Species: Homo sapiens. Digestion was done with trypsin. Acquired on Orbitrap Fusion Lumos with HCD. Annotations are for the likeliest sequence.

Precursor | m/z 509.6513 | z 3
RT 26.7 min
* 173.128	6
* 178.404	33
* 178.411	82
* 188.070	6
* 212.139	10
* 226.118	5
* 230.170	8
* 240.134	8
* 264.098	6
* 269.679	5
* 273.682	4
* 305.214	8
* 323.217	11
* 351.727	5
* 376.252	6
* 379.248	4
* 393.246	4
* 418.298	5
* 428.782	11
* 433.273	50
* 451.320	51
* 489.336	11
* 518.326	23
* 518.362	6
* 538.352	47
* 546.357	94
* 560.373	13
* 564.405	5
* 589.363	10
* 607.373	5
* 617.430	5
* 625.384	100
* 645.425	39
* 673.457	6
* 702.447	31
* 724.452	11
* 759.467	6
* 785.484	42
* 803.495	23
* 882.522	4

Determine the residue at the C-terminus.
Lysine, symbol K.

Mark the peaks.
451.320 -> y1, 538.352 -> y2, 269.679 -> y2(2+), 625.384 -> y3, 724.452 -> y4, 882.522 -> y6, 433.273 -> b1, 546.357 -> b2, 645.425 -> b3, 702.447 -> b4, 803.495 -> b5, 607.373 -> y3-18, 785.484 -> b5-18, 518.362 -> a2, 617.430 -> a3, 305.214 -> tag ion

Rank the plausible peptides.
#1 [TMTpro]-QLVGTVSSK[TMTpro]	0.99

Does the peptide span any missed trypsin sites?
No, none.

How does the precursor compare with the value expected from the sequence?
Using the theoretical m/z of 509.6514, one obtains an error of -0.3 ppm.

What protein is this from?
Nucleolar MIF4G domain-containing protein 1 (NOM1, Q5C9Z4), residues 633 to 641.

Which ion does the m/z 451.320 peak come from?
Ion y1 is the peak at m/z 451.320: the last residue (K), charge 1+.